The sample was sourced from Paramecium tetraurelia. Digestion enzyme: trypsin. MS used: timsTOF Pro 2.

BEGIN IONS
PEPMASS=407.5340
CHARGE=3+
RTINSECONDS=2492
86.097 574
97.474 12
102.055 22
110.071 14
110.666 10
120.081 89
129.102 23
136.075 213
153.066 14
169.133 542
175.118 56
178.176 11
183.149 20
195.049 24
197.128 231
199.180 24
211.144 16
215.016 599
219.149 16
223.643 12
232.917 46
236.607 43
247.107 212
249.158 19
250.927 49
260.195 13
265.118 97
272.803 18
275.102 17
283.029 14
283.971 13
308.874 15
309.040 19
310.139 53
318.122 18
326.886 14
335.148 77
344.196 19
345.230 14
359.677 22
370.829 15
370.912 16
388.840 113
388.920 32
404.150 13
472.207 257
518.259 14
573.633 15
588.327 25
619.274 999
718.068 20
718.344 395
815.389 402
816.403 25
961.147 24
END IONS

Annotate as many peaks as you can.
175.118	y1 +R
335.148	y2 +C[Carbamidomethyl]
472.207	y3 +H
236.607	y3(2+)
619.274	y4 +F
310.139	y4(2+)
718.344	y5 +V
359.677	y5(2+)
815.389	y6 +P
318.122	y2-17
275.102	b2-18
102.055	a1
265.118	a2
169.133	internal-PV-28
183.149	internal-LP-28
197.128	internal-PV
211.144	internal-LP
344.196	internal-PVF
86.097	immonium L/I
110.071	immonium H
120.081	immonium F
136.075	immonium Y

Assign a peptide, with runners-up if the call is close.
EYLPVFHC[Carbamidomethyl]R
P(correct): 99%
Runners-up: n/a

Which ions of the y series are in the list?
y1, y2, y3, y4, y5 and y6.

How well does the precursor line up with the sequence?
The calculated m/z equals 407.5342; accordingly, the error equals -0.5 ppm.

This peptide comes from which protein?
RNA helicase (GSPATT00013345001, A0D4B2), residues 315 to 323 (shared; other genes: 1).

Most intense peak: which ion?
The annotation at m/z 619.274 is y4, which stands for the last 4 residues (FHCR), charge 1+.